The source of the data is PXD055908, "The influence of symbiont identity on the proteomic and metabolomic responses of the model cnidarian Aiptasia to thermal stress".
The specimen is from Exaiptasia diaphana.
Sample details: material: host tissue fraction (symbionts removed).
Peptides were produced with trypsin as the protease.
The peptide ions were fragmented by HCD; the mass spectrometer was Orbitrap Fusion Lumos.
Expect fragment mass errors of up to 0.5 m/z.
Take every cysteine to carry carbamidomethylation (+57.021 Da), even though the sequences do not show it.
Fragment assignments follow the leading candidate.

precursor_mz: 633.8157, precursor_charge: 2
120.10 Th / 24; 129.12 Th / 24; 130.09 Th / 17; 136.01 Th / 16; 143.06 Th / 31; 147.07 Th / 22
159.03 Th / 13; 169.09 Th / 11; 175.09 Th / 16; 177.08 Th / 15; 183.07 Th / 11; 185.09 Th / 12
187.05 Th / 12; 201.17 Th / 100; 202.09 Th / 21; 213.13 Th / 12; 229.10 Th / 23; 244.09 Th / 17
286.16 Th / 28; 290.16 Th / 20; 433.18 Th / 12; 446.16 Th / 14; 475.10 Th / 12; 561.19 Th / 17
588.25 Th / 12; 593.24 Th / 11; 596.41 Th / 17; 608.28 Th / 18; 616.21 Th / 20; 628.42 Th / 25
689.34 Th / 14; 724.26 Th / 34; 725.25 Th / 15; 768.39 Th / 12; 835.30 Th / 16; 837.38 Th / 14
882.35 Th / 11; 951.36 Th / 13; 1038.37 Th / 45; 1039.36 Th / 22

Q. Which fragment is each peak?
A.
  147.07 y1 +K
  446.16 y4 +DIA
  561.19 y5 +D
  724.26 y6 +Y
  837.38 y7 +L
  951.36 y8 +N
  1038.37 y9 +S
  229.10 b2 +DI
  129.12 y1-H2O
  689.34 b6-NH3
  201.17 a2
  136.01 imm Y
  725.25 y6+i
  1039.36 y9+i

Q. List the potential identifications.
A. {"DISNLYDDIAK": "99%"}